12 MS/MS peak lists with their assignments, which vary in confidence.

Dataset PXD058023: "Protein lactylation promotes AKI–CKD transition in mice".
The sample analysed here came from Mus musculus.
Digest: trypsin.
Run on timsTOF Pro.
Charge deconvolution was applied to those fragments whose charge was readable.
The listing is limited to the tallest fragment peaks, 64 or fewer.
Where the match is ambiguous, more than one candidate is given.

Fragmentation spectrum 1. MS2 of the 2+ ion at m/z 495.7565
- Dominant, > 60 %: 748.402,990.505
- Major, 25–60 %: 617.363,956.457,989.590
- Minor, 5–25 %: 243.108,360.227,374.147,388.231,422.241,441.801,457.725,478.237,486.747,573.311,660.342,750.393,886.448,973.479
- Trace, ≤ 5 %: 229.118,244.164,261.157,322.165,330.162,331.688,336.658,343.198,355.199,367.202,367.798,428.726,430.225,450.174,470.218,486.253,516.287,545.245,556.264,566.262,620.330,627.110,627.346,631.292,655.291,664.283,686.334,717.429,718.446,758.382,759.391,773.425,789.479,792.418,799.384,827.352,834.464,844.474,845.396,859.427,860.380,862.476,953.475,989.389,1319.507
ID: NQMGK(+72.02)VNK
Match probability: 0.75
Other candidates: another sequence or form, probability 0.25
Assignments: b(2) 243.108; y(2) 261.157; y(3)-NH3 343.198; y(3) 360.227; b(3) 374.147; y(7)-NH3++ 430.225; prec-H2O++ 486.747; y(5) 617.363; b(5) 631.292; y(6) 748.402; y(7)-NH3 859.427; prec 990.505

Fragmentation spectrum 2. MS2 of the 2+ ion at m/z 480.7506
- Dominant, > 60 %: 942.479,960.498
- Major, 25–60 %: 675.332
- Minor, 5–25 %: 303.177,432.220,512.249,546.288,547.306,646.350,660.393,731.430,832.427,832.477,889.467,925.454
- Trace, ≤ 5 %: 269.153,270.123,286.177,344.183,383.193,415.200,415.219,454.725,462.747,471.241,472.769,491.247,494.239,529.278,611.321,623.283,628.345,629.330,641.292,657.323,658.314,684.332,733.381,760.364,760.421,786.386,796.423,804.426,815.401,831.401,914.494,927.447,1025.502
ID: AK(+86.04)EELER
Match probability: 0.90
Residues the ladder does not order: E4-E6
Assignments: b(2)-NH3 269.153; b(2) 286.177; b(3) 415.219; y(4) 546.288; y(5)-H2O 657.323; y(5) 675.332; b(6) 786.386; y(6) 889.467; prec 960.498

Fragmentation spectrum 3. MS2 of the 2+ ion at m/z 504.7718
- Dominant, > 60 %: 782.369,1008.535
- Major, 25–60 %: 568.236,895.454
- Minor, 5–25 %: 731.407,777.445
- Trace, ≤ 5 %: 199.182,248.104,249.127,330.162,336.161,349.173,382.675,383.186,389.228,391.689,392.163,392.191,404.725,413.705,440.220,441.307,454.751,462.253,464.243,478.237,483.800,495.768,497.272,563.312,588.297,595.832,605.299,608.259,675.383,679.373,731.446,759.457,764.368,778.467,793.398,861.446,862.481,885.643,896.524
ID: ILK(+86.04)DYDR
Match probability: 0.85
Other candidates: another sequence or form, probability 0.15
Protein: Centrin-3 (Cetn3, O35648)
Location: 69-75
Residues the ladder does not order: D4-R7
Assignments: a(2) 199.182; y(5)++ 391.689; b(3) 441.307; prec-H2O++ 495.768; y(4) 568.236; int K(+86.04)DYD 608.259; y(5) 782.369; y(6) 895.454; prec 1008.535

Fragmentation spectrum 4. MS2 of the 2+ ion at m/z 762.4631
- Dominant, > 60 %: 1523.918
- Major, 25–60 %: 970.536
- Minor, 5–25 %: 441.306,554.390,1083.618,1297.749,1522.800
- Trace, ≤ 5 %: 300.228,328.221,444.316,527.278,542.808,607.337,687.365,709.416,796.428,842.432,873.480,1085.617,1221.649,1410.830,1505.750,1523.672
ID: ILK(+86.04)LPSFELLHK
Match probability: 0.40
Other candidates: another sequence or form, probability 0.60
Assignments: int LK(+86.04)-CO 300.228; int LK(+86.04) 328.221; b(3) 441.306; b(4) 554.390; int PSFELL 687.365; y(7) 873.480; y(8) 970.536; y(9) 1083.618; y(10) 1297.749; y(11) 1410.830; prec 1523.918

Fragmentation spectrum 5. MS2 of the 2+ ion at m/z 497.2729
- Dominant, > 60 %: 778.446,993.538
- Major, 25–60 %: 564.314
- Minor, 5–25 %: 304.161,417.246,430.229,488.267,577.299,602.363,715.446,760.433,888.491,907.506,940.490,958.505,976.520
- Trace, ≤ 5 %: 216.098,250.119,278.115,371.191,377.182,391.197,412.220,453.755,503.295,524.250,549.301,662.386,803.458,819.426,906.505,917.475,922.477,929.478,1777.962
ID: SQK(+86.04)FIER
Match probability: 0.90
Protein: Glycine N-acyltransferase-like protein Keg1 (Keg1, Q9DCY0)
Location: 192-198
Residues the ladder does not order: none
Assignments: b(2) 216.098; y(2) 304.161; b(3)-H2O 412.220; y(3) 417.246; b(3) 430.229; y(6)++ 453.755; prec-H2O++ 488.267; a(4) 549.301; y(4) 564.314; b(4) 577.299; y(5)-H2O 760.433; y(5) 778.446; b(6) 819.426; y(6)-H2O 888.491; y(6) 906.505; prec 993.538

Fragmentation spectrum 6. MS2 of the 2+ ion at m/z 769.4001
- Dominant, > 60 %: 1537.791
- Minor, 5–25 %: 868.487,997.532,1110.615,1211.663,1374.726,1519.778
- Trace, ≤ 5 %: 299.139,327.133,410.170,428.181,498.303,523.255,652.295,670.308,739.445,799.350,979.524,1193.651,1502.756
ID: YYTLEEIQK(+86.04)HK
Match probability: 0.90
Protein: Cytochrome b5 (Cyb5a, P56395)
Location: 11-21
Residues the ladder does not order: I7-Q8, K9-K11
Assignments: a(2) 299.139; b(2) 327.133; b(3)-H2O 410.170; b(3) 428.181; y(3) 498.303; b(4)-H2O 523.255; b(5)-H2O 652.295; b(5) 670.308; y(5) 739.445; b(6) 799.350; y(6) 868.487; y(7)-H2O 979.524; y(7) 997.532; y(8) 1110.615; y(9)-H2O 1193.651; y(9) 1211.663; y(10) 1374.726; prec 1537.791

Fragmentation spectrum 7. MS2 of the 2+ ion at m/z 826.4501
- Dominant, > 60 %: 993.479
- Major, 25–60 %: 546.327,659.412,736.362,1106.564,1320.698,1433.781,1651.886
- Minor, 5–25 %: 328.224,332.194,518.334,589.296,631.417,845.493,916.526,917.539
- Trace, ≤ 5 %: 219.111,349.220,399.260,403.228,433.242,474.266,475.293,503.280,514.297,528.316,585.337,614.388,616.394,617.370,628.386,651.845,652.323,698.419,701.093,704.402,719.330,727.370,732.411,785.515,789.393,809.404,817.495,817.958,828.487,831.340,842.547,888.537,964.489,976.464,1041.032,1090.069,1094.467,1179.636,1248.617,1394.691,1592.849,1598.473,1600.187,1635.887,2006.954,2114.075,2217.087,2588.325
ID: AFIK(+86.04)LWAFDAAQGK
Match probability: 0.90
Protein: Protein AMBP (Ambp, Q07456)
Location: 297-310
Residues the ladder does not order: A1-F2, Q12-K14
Assignments: b(2) 219.111; int IK(+86.04) 328.224; b(3) 332.194; y(4) 403.228; y(5) 474.266; int FIK(+86.04) 475.293; a(4) 518.334; b(4)-H2O 528.316; b(4) 546.327; int K(+86.04)LWA 585.337; y(6) 589.296; a(5) 631.417; b(11)-H2O++ 651.845; b(5) 659.412; y(7)-NH3 719.330; y(7) 736.362; y(8)-H2O 789.393; a(6) 817.495; b(6) 845.493; a(7) 888.537; b(7) 916.526; y(9)-NH3 976.464; y(9) 993.479; y(10) 1106.564; b(11) 1320.698; y(12) 1433.781; prec 1651.886

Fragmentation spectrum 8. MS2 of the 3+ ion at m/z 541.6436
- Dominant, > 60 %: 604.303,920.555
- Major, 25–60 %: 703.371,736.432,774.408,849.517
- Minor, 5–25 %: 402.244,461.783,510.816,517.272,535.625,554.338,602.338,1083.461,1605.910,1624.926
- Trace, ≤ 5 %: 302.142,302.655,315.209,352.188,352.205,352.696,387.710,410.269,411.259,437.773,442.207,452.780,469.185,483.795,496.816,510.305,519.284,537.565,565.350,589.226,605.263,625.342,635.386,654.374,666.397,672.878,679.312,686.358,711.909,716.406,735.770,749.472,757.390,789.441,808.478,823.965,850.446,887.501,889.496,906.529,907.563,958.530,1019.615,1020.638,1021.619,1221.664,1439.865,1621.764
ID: TLHIK(+72.02)ALAVSDLNR
Match probability: 0.75
Other candidates: another sequence or form, probability 0.25
Assignments: y(5)++ 302.655; y(6)++ 352.188; y(7)++ 387.710; y(3) 402.244; y(4) 517.272; b(11)-H2O++ 602.338; y(5) 604.303; y(6) 703.371; b(6) 736.432; y(7)-NH3 757.390; y(7) 774.408; b(7) 849.517; y(8) 887.501; b(8) 920.555; y(9) 958.530; b(9) 1019.615

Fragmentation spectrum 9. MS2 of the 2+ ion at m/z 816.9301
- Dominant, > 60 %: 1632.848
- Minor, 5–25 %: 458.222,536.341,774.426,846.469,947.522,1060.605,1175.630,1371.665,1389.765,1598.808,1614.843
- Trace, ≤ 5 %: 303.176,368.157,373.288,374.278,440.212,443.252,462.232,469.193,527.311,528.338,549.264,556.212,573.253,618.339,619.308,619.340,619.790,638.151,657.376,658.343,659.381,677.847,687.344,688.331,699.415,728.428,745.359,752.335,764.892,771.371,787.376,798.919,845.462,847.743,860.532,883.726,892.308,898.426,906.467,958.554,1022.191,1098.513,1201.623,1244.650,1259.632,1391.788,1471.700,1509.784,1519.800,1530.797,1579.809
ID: NEK(+86.04)DLTFYYLIK
Match probability: 0.90
Protein: Pregnancy zone protein (Pzp, Q61838)
Location: 488-499
Residues the ladder does not order: N1-E2, I11-K12
Assignments: y(3) 373.288; b(3)-H2O 440.212; int K(+86.04)DL 443.252; b(3) 458.222; y(4) 536.341; b(8)++ 549.264; b(4) 573.253; b(10)++ 687.344; y(5) 699.415; b(6) 787.376; y(6) 846.469; y(7) 947.522; y(8) 1060.605; y(9) 1175.630; y(10) 1389.765; prec 1632.848

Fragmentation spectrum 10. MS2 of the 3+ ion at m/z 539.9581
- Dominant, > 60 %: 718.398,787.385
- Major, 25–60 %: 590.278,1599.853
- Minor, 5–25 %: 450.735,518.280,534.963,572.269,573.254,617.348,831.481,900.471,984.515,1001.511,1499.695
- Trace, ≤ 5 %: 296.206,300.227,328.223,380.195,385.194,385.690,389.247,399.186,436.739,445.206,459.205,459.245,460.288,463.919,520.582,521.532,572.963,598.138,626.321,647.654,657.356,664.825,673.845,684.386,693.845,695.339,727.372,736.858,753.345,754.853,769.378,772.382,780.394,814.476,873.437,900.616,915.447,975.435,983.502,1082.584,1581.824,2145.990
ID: KEEGEK(+86.04)LTVEELK
Match probability: 0.90
Protein: Organic anion transporter 3 (Slc22a8, O88909)
Location: 286-298
Residues the ladder does not order: K1-E5, E11-K13
Assignments: int K(+86.04)L-CO 300.227; int K(+86.04)L 328.223; b(6)-H2O++ 385.194; b(6)-NH3++ 385.690; y(3) 389.247; b(7)++ 450.735; int TVEE 459.205; y(4) 518.280; b(5) 573.254; y(5) 617.348; y(6) 718.398; b(12)-H2O++ 727.372; y(12)-NH3++ 736.858; b(6)-H2O 769.378; b(6) 787.385; y(7) 831.481; b(7) 900.471; b(8)-H2O 983.502; b(8) 1001.511; b(9)-H2O 1082.584

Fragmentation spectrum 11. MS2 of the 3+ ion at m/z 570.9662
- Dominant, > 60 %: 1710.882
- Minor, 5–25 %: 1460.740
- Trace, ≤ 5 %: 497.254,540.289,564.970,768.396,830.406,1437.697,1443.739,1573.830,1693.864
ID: HLYTK(+72.02)DIDIHEVR
Match probability: 0.85
Other candidates: another sequence or form, probability 0.15
Protein: Heterogeneous nuclear ribonucleoprotein U (Hnrnpu, Q8VEK3)
Location: 324-336
Residues the ladder does not order: Y3-D6, D8-I9, H10-E11, V12-R13
Assignments: b(4)-H2O 497.254; y(4) 540.289; prec-H2O+++ 564.970; y(6) 768.396; b(6) 830.406; b(11) 1437.697; y(11) 1460.740; y(12) 1573.830; prec 1710.882

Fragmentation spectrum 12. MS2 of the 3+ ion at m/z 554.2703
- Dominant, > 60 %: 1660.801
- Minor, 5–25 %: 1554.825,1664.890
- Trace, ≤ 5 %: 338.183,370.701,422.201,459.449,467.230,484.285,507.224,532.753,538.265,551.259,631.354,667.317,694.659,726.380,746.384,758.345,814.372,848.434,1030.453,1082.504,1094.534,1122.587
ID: K(+72.02)HEAFETDFTVHK
Match probability: 0.40
Other candidates: another sequence or form, probability 0.60
Assignments: b(2) 338.183; b(3) 467.230; y(4) 484.285; b(8)-NH3++ 507.224; b(4) 538.265; y(5) 631.354; b(5)-H2O 667.317; y(6) 746.384; b(6) 814.372; b(8) 1030.453; prec 1660.801